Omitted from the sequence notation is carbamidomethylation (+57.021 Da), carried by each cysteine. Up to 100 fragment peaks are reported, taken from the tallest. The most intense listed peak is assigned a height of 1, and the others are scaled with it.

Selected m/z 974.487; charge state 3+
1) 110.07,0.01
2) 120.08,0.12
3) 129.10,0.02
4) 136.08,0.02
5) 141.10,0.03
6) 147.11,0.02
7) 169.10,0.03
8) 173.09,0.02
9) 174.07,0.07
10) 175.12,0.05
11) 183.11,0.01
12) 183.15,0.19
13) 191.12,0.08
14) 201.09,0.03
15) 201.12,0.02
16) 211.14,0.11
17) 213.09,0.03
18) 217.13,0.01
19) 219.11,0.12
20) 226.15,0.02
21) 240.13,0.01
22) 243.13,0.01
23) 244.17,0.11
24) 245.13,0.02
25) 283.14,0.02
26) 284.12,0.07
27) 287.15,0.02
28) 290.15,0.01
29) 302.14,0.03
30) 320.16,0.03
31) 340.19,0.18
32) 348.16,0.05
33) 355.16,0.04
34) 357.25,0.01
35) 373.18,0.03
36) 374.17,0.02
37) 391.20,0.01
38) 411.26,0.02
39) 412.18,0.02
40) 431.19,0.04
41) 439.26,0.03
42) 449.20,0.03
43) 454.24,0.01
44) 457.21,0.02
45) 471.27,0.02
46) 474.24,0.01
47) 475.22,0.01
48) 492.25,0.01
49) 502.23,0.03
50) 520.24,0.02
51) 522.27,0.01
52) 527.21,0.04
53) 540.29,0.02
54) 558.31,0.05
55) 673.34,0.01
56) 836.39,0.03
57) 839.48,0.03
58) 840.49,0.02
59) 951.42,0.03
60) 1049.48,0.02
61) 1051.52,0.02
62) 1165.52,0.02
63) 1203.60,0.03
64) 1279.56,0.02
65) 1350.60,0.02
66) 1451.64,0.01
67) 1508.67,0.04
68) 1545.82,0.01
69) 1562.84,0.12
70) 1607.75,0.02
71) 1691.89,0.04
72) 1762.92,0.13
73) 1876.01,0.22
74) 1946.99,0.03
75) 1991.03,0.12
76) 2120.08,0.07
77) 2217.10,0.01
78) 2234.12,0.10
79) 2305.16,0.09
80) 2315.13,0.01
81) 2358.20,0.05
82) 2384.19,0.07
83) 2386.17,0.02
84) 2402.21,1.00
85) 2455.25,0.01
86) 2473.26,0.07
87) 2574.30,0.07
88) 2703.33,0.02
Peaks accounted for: 120.08 -> imm(F) | 136.08 -> imm(Y) | 141.10 -> internal AP-CO | 169.10 -> internal AP | 173.09 -> internal TA | 175.12 -> y1+ | 183.11 -> internal TV-H2O | 191.12 -> a2+ | 201.09 -> internal AE | 201.12 -> internal TV | 219.11 -> b2+ | 240.13 -> internal APA | 283.14 -> internal PAN | 284.12 -> internal AET-H2O | 302.14 -> internal AET | 320.16 -> a3+ | 348.16 -> b3+ | 412.18 -> internal PANE | 431.19 -> b4-H2O+ | 449.20 -> b4+ | 454.24 -> y4-NH3+ | 471.27 -> y4+ | 492.25 -> a5+ | 502.23 -> b5-H2O+ | 520.24 -> b5+ | 527.21 -> internal PANED | 839.48 -> y8+ | 1545.82 -> y14-NH3+ | 1562.84 -> y14+ | 1691.89 -> y15+ | 1762.92 -> y16+ | 1876.01 -> y17+ | 1991.03 -> y18+ | 2120.08 -> y19+ | 2217.10 -> y20-NH3+ | 2234.12 -> y20+ | 2305.16 -> y21+ | 2384.19 -> y22-H2O+ | 2402.21 -> y22+ | 2455.25 -> y23-H2O+ | 2473.26 -> y23+ | 2574.30 -> y24+ | 2703.33 -> y25+
Likeliest peptide: FAETAPANEDIAEGTVYFRPGITPAQR
Match probability: 99%
Modified residues: none; Formula: C130H197N35O42; Share of listed intensity explained: 67%; Bonds covered: 15 of 26; Neutral mass: 2920.439 Da

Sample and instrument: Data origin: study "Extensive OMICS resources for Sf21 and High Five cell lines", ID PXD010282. The study's record names Spodoptera frugiperda and Trichoplusia ni. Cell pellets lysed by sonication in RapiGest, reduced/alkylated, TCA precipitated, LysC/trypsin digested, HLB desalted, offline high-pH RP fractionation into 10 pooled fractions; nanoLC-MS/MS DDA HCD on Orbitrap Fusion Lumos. Recorded for this sample: strain: Sf21; material: cells; extract: tryptic peptides, high pH reversed-phase prefractionated; method: MaxQuant Andromeda peak list, HCD FTMS. Digestion: trypsin. Where isotope peaks gave a fragment's charge, it was converted to its singly charged m/z.